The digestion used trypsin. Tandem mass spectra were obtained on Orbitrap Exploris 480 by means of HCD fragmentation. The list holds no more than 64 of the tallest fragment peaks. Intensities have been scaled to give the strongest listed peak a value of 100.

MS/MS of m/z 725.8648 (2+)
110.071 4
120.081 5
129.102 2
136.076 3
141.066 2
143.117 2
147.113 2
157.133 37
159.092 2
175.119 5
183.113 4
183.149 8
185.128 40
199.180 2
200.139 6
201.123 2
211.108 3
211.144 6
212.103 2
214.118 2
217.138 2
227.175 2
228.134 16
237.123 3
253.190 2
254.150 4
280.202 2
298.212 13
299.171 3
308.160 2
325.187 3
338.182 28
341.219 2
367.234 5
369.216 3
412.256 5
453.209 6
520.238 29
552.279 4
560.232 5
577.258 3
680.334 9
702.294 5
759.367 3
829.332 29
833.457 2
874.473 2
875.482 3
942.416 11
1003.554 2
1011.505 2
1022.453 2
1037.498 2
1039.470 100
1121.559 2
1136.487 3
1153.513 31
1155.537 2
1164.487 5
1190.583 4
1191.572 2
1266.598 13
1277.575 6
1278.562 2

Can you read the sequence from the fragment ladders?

Precursor neutral mass is 1449.715 Da (m/z 725.8648, charge state 2+).

Reading the y ions from the C-terminus, with water plus a proton (19.018) as the start:
y1 175.119: +156.101 = R
y2 338.182: +163.063 = Y
y3 453.209: +115.027 = D
y4 552.279: +99.070 = V
y5 680.334: +128.055 = Q
y6 829.332: +148.998 = C(+45.99)
y7 942.416: +113.084 = L/I
y8 1039.470: +97.054 = P
y9 1153.513: +114.043 = N
y10 1266.598: +113.085 = L/I
The last y ion falls 184.12 short of MH+, which corresponds to tentatively A + L/I, order unknown

Stepping through the b ions from the N-terminus, beginning from a proton (1.007):
b2 185.128: +184.121 = tentatively A + L/I, order unknown
b3 298.212: +113.084 = L/I
b4 412.256: +114.044 = N

These steps get as far as <184.121>LNPLC[+45.9877]QVDYR, leaving the gaps open. L is written for L/I.

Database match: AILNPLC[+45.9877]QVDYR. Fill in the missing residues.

184.121: AI, 184.121 by calculation
Calculated mass 1449.711 Da; observed 1449.715 Da.

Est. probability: 0.99
Ions assigned: 136.076 = Y immonium | 157.133 = a2 | 175.119 = y1 | 183.149 = internal PL-CO | 185.128 = b2 | 199.180 = internal IL-CO | 200.139 = internal LN-CO | 211.144 = internal PL | 212.103 = internal NP | 227.175 = internal IL | 228.134 = internal LN | 280.202 = b3-H2O | 298.212 = b3 | 325.187 = internal LNP | 338.182 = y2 | 341.219 = internal ILN | 412.256 = b4 | 453.209 = y3 | 520.238 = y8++ | 552.279 = y4 | 577.258 = y9++ | 680.334 = y5 | 702.294 = internal PLC[+45.9877]QVD | 829.332 = y6 | 942.416 = y7 | 1039.470 = y8 | 1136.487 = y9-NH3 | 1153.513 = y9 | 1266.598 = y10